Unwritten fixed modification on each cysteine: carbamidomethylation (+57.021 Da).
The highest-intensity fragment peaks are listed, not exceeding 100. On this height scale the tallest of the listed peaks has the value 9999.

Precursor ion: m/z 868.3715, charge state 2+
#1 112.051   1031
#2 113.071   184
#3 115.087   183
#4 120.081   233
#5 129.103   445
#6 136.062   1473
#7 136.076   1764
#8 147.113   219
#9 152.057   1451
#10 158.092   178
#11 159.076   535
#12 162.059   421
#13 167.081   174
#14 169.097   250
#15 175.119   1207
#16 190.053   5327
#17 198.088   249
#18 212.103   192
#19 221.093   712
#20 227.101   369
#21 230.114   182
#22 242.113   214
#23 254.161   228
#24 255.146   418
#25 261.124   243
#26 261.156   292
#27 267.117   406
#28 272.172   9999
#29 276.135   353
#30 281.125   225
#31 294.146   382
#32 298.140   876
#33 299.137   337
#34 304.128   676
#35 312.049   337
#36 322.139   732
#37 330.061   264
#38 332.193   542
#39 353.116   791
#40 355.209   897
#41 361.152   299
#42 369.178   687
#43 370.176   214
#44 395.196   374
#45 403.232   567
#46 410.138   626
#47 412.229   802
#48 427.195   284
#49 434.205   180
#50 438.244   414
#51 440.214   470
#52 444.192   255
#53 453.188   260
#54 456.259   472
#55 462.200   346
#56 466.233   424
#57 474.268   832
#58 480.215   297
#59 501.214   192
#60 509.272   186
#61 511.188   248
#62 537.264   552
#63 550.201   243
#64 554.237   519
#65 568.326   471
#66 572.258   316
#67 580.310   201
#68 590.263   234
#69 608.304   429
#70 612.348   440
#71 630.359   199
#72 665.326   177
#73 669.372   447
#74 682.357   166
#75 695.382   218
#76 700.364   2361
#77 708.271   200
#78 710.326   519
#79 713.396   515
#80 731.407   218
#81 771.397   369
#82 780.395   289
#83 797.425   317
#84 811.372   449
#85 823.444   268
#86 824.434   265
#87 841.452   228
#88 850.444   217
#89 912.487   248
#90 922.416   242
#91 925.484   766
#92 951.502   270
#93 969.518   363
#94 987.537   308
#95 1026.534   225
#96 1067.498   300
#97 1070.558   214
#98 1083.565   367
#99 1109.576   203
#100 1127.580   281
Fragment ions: 175.12 (y(1)), 272.17 (y(2)), 453.19 (y(3)), 554.24 (y(4)), 710.33 (y(6)), 811.37 (y(7)), 1067.50 (y(10)), 190.05 (b(1)), 353.12 (b(2)), 410.14 (b(3)), 511.19 (b(4)), 158.09 (y(1)-NH3), 254.16 (y(2)-H2O), 255.15 (y(2)-NH3), 355.21 (y(3)-H3PO4), 456.26 (y(4)-H3PO4), 612.35 (y(6)-H3PO4), 713.40 (y(7)-H3PO4), 841.45 (y(8)-H3PO4), 922.42 (y(8)-NH3), 912.49 (y(9)-H3PO4), 969.52 (y(10)-H3PO4), 1070.56 (y(11)-H3PO4), 1127.58 (y(12)-H3PO4), 550.20 (b(5)-H2O), 708.27 (b(7)-H2O), 162.06 (a(1)), 159.08 (GT internal), 212.10 (QT-H2O internal), 221.09 (YG internal), 230.11 (QT internal), 304.13 (YGT-H2O internal), 322.14 (YGT internal), 136.08 (imm(Y))
Potential peptides: {"(+42.01)-M(+15.99)YGTGTGAQTGVTT(+79.97)PR": 0.99}
Formula: C68H111N20O29PS | Precursor mass error: +0.0 ppm | Intensity explained: 53% | Precursor neutral mass: 1734.728 Da | Order not fixed by the main ion series: G5-T6, G7-Q9, G11-V12

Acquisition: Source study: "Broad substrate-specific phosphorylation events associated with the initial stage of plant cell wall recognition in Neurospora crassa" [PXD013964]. The sample material stems from Neurospora crassa. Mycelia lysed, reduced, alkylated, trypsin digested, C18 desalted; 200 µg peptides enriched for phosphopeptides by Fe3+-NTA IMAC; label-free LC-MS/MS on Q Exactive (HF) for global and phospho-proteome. Sample conditions: strain: FGSC 2489; genotype: wild type; medium: Vogel's salts, pre-grown on 2% sucrose; treatment: cellobiose; dose: 0.5%; time: 2 minute; extract: IMAC phosphopeptide enrichment. Peptides were generated by digestion with trypsin.